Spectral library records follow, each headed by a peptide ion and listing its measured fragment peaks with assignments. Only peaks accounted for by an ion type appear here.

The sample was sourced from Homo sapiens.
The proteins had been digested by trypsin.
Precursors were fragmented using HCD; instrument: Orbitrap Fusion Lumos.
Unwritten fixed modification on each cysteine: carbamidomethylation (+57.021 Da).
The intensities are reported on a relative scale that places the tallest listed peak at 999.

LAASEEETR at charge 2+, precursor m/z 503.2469
1) m/z:115.086 intensity:31 assignment:int(AA-28)
2) m/z:131.081 intensity:19 assignment:int(AS-28)
3) m/z:141.066 intensity:14 assignment:int(AS-18)
4) m/z:143.081 intensity:16 assignment:int(AA)
5) m/z:157.133 intensity:429 assignment:a(2)
6) m/z:158.092 intensity:43 assignment:y(1)-17
7) m/z:159.076 intensity:38 assignment:int(AS)
8) m/z:175.119 intensity:140 assignment:y(1)
9) m/z:185.128 intensity:396 assignment:b(2)
10) m/z:189.087 intensity:22 assignment:int(SE-28)
11) m/z:199.071 intensity:20 assignment:int(SE-18)
12) m/z:217.082 intensity:33 assignment:int(SE)
13) m/z:256.166 intensity:38 assignment:b(3)
14) m/z:259.092 intensity:21 assignment:int(EE)
15) m/z:259.141 intensity:38 assignment:y(2)-17
16) m/z:276.167 intensity:201 assignment:y(2)
17) m/z:346.125 intensity:18 assignment:int(SEE)
18) m/z:375.668 intensity:15 assignment:y(6)^2
19) m/z:388.184 intensity:17 assignment:y(3)-17
20) m/z:405.210 intensity:83 assignment:y(3)
21) m/z:417.162 intensity:14 assignment:int(ASEE)
22) m/z:516.242 intensity:20 assignment:y(4)-18
23) m/z:534.252 intensity:214 assignment:y(4)
24) m/z:645.284 intensity:34 assignment:y(5)-18
25) m/z:663.295 intensity:174 assignment:y(5)
26) m/z:732.317 intensity:32 assignment:y(6)-18
27) m/z:750.326 intensity:524 assignment:y(6)
28) m/z:803.351 intensity:69 assignment:y(7)-18
29) m/z:804.344 intensity:33 assignment:y(7)-17
30) m/z:821.363 intensity:999 assignment:y(7)
31) m/z:874.389 intensity:41 assignment:y(8)-18
32) m/z:892.399 intensity:539 assignment:y(8)
Probability correct: 99%